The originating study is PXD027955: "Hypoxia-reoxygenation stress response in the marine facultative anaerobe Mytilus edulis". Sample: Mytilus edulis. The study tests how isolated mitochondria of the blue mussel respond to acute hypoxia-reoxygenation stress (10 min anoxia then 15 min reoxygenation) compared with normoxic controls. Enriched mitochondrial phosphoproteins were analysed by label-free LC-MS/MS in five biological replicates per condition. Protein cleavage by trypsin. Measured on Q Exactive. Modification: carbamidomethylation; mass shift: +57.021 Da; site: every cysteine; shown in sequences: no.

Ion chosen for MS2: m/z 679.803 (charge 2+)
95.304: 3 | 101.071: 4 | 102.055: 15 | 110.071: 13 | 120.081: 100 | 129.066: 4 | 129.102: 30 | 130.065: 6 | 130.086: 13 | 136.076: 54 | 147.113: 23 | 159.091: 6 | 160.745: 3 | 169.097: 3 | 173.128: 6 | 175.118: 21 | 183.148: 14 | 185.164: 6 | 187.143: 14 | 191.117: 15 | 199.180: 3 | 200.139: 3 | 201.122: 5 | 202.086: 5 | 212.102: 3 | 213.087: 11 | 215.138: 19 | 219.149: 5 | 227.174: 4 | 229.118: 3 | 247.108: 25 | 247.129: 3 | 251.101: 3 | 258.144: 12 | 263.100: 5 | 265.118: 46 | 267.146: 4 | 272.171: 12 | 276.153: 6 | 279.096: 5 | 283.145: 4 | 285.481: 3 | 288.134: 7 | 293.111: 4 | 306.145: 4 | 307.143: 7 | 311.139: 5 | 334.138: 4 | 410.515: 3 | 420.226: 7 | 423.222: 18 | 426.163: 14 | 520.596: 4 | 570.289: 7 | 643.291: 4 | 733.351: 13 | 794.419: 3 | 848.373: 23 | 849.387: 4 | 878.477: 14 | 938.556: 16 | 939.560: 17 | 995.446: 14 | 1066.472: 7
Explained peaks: 102.055 a1, 120.081 imm. F, 129.102 y1-H2O, 130.086 y1-NH3, 136.076 imm. Y, 147.113 y1, 251.101 internal DY-CO, 258.144 y2-H2O, 263.100 internal FD, 265.118 a2, 276.153 y2, 279.096 internal DY, 293.111 b2, 311.139 internal YF, 334.138 internal AFD, 423.222 y3, 426.163 internal FDY, 570.289 y4, 733.351 y5, 848.373 y6, 995.446 y7, 1066.472 y8
Candidates:
1) EYAFDYFFEK, 0.99
Matched intensity: 56% | Observed mass: 1357.591 Da